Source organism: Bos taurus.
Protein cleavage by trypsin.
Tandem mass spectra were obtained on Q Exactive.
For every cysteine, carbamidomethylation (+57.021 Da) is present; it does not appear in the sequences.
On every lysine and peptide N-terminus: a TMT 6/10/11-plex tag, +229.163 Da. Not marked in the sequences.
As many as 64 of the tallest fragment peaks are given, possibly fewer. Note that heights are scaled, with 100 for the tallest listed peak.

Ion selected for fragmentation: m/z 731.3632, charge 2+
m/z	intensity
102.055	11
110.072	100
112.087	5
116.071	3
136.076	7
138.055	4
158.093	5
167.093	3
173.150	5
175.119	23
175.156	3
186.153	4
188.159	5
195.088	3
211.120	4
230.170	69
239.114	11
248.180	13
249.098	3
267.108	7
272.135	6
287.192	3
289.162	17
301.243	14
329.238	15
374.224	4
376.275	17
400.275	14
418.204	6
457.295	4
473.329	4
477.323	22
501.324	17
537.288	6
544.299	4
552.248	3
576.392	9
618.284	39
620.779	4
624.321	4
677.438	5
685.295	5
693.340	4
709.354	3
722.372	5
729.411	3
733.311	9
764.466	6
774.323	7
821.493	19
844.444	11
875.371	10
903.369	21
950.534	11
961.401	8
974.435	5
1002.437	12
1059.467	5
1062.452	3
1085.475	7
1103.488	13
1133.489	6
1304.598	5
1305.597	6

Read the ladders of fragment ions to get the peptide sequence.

For precursor m/z 731.3632 and charge 2+: neutral mass 1460.712 Da.

y ladder (C-terminus first), start = water + proton (19.018):
y1 175.119: +156.101 = R
y2 289.162: +114.043 = N
y3 418.204: +129.042 = E
y5 618.284: +200.080 = a gap that may be A + E (this step gives no order)
y6 733.311: +115.027 = a mass that would fit D
y8 961.401: +228.090 = a gap that may be M + P, or N + N (this step gives no order)
y9 1062.452: +101.051 = T
y10 1133.489: +71.037 = A
Gap between the last y ion and the whole peptide (MH+): 328.23 = V with the terminal +229.16

Beginning at a proton (1.007), read the b ions from the N-terminus:
b1 329.238: +328.231 = V with the terminal +229.16
b2 400.275: +71.037 = A
b3 501.324: +101.049 = T
b5 729.411: +228.087 = a gap that may be M + P, or N + N (this step gives no order)
b6 844.444: +115.033 = a mass that would fit D

Partial sequence: VAT[gap 228.087][gap 115.033][gap 200.080]ENR.

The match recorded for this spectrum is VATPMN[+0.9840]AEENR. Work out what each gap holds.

228.087 Da is PM, whose residues add up to 228.093.
115.033 Da is N[+0.9840], whose residues add up to 115.027.
200.080 Da is AE, whose residues add up to 200.080.
Calculated mass 1460.713 Da; observed 1460.712 Da.

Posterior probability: 99%
Labelled peaks: imm. E 102.06, imm. R-NH3 112.09, y1-NH3 158.09, y1 175.12, intact tag 230.17, y2-NH3 272.14, y2 289.16, a1 301.24, b1 329.24, b2 400.28, y3 418.20, a3 473.33, b3 501.32, y5 618.28, b5 729.41, y6 733.31, b6 844.44, y8 961.40, y9 1062.45, y10 1133.49